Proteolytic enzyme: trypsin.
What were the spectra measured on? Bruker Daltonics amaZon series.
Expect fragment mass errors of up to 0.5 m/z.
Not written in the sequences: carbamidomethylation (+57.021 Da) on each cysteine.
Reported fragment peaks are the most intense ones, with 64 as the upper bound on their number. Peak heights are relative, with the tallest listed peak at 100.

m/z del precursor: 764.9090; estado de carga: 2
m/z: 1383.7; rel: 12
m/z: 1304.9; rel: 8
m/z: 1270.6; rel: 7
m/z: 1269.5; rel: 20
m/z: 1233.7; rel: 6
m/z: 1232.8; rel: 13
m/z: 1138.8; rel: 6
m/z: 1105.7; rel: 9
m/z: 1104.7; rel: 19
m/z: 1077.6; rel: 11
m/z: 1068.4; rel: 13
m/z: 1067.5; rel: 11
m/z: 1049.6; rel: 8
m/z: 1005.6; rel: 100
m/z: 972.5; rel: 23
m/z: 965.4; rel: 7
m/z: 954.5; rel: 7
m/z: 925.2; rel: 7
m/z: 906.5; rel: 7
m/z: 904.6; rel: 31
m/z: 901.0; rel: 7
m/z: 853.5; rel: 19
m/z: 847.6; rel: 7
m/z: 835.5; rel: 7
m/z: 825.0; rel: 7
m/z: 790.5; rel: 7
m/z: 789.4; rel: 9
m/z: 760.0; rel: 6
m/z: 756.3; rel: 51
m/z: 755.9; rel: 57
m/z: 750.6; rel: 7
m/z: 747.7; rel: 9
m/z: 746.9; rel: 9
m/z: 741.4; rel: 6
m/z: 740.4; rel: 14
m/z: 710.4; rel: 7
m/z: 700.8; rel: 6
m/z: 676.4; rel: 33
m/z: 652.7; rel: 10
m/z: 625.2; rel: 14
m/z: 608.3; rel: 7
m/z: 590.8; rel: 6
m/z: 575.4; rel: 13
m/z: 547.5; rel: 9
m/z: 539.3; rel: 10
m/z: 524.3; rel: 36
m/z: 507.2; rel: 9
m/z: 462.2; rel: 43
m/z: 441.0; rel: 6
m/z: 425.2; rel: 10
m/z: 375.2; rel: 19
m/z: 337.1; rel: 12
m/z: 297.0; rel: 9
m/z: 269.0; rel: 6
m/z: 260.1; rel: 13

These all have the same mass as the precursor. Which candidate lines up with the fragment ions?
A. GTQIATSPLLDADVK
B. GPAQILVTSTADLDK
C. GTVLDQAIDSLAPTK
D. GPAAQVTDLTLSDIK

D

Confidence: confident, 99%
Assigned peaks:
1005.6	y9
755.9	prec-H2O²⁺
462.2	y4
524.3	b6
676.4	y6
904.6	y8
1269.5	b13
853.5	b9
1104.7	y10
375.2	y3
625.2	b7
740.4	b8
260.1	y2
575.4	y5
1232.8	y11
1067.5	b11
652.7	y12²⁺
425.2	b5
1105.7	y10 iso1
789.4	y7
297.0	b4
507.2	b6-NH3
1049.6	b11-H2O
954.5	b10
835.5	b9-H2O
1270.6	b13 iso1
608.3	b7-NH3
741.4	b8 iso1
1233.7	y11 iso1
269.0	a4